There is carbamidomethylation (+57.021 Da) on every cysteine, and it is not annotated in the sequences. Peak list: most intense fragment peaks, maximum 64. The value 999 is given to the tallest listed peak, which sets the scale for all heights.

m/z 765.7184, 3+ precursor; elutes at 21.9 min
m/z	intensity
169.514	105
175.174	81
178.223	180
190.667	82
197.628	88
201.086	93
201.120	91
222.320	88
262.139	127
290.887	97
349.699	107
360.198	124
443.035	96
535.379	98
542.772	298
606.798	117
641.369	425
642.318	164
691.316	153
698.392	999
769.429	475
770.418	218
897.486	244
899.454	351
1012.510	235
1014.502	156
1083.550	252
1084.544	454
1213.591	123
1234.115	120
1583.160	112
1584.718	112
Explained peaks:
y3: 360.198
y6: 641.369
y7: 698.392
y7^2: 349.699
y8: 769.429
y9: 897.486
y10: 1012.510
y11: 1083.550
b7: 770.418
b8: 899.454
b10^2: 542.772
b11^2: 606.798
b12^2: 642.318
b13-NH3^2: 691.316
int. EA: 201.086
Likeliest peptide: LRAQTEAENAQADQAGPLANAR
P(correct): 0.90
Elemental formula: C93H155N33O35
Calculated monoisotopic mass: 2294.1363 Da
Mass error: -1.3 ppm
Explained intensity: 66%
Bonds covered: 10 of 21
From protein: Spfh domain/band 7 family protein, putative (MSMEG_1517, A0QSL1)
Position in protein: 247-268
Organism: Mycolicibacterium smegmatis
Order not fixed by the main ion series: L1-A7, N9-A10, P17-A19, N20-R22

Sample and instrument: Organism: Mycolicibacterium smegmatis. Sample details: material: cells; genotype: wild type (untagged); time: stationary phase (24 h); medium: Middlebrook 7H9 with 0.2% glycerol and 0.05% Tween 80; extract: anti-FLAG immunoprecipitation eluate. The sample was digested using trypsin. Instrument: Orbitrap Fusion Lumos; fragmentation: HCD.